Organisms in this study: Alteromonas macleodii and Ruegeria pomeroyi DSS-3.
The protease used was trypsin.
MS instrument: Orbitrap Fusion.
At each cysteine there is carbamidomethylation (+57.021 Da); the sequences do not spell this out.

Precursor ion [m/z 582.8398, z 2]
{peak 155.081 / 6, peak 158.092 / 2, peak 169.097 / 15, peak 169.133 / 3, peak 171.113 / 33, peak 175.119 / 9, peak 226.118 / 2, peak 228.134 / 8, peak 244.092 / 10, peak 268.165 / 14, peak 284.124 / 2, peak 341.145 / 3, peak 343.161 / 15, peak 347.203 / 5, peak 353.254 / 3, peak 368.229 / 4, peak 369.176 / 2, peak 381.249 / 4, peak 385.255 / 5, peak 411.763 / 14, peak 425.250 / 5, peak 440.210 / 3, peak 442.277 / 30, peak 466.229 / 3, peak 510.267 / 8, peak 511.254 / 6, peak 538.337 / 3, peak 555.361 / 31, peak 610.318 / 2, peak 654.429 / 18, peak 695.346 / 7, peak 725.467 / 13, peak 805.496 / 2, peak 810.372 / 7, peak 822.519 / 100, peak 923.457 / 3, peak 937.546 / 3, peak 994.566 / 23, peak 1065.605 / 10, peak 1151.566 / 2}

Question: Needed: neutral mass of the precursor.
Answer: 1163.665 Da; that is (m/z − 1.00728) times 2.

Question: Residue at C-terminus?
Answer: Arginine [R].

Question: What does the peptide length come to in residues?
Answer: 12 residues long.

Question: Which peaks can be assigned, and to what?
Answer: y1-17 = 158.092; int(PA) = 169.097; b2 = 171.113; y1 = 175.119; b3 = 228.134; int(AGD) = 244.092; int(PAV) = 268.165; int(DPA) = 284.124; int(AGDP) = 341.145; b4 = 343.161; y3-17 = 368.229; int(PAVL) = 381.249; y3 = 385.255; y8(2+) = 411.763; y4-17 = 425.250; b5 = 440.210; y4 = 442.277; b6 = 511.254; y5-17 = 538.337; y5 = 555.361; b7 = 610.318; y6 = 654.429; y7 = 725.467; y8-17 = 805.496; y8 = 822.519; y9 = 937.546; y10 = 994.566; y11 = 1065.605

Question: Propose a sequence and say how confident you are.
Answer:
- VAGDPAVLGPLR 99%
Likely interfering peptide: PGPVDKDLLDNAYATR (3+, m/z 582.30): b2 = 155.081; y3 = 347.203; b5 = 466.229; y4 = 510.267; y6 = 695.346; y7 = 810.372; y8 = 923.457; y10 = 1151.566